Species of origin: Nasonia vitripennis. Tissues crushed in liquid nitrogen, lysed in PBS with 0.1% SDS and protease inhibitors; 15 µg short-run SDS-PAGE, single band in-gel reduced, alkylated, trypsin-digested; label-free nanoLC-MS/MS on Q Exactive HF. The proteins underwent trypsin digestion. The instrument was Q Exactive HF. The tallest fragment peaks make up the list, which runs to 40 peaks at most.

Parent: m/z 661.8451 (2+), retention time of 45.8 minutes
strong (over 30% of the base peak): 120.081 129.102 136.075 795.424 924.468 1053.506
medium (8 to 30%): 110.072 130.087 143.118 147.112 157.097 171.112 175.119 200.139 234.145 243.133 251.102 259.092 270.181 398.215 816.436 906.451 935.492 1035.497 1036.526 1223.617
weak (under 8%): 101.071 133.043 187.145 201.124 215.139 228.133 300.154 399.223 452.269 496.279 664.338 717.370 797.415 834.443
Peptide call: VGIEEPTTYVSK [99%]
Modifications: none
Molecular formula: C59H95N13O21
Error: -0.7 ppm
Intensity explained: 70%
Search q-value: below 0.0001
From protein: Vitellogenin domain-containing protein (A0A7M7G6M5)
Location: 43-54
Species: Nasonia vitripennis
Residues whose order the peaks leave open: P6-T8, Y9-V10
Peak identities:
a(2): 129.102
y(1)-NH3: 130.087
imm. Y: 136.075
int(GI-CO): 143.118
y(1): 147.112
b(2): 157.097
int(GI): 171.112
int(IE-CO): 215.139
y(2): 234.145
int(IE): 243.133
int(EE): 259.092
b(3): 270.181
int(GIE): 300.154
y(7)++: 398.215
b(4): 399.223
y(4): 496.279
y(7): 795.424
y(8)-H2O: 906.451
y(8): 924.468
y(9)-H2O: 1035.497
y(9): 1053.506
y(11): 1223.617